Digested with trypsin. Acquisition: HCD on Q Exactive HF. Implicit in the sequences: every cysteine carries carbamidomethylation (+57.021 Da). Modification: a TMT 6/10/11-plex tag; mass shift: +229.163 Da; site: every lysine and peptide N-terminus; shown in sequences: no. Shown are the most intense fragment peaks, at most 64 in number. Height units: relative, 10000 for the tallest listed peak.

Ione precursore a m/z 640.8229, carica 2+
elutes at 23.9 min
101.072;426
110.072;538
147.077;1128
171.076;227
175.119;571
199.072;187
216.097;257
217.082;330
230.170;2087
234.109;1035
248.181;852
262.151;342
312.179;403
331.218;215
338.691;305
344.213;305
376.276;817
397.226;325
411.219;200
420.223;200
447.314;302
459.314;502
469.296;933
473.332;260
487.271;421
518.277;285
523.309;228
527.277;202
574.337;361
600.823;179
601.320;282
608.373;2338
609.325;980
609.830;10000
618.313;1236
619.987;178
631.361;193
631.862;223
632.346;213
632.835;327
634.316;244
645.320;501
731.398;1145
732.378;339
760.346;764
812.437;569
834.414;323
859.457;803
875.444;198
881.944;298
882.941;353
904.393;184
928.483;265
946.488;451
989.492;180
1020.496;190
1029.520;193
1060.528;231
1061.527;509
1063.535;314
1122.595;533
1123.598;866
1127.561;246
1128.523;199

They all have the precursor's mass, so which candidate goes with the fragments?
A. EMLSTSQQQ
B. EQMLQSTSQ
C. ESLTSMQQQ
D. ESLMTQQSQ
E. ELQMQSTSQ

Result: B, EQMLQSTSQ. Per candidate, the matched b and y ions number 1 for A, 7 for B, 1 for C, 2 for D and 5 for E.

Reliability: 99%
Interpreted peaks:
147.077 → y(1)
234.109 → y(2)
487.271 → b(2)
618.313 → b(3)
731.398 → b(4)
859.457 → b(5)
946.488 → b(6)
216.097 → y(2)-H2O
217.082 → y(2)-NH3
645.320 → y(6)-H2O
928.483 → b(6)-H2O
1029.520 → b(7)-H2O
331.218 → a(1)
101.072 → imm Q
230.170 → tag ion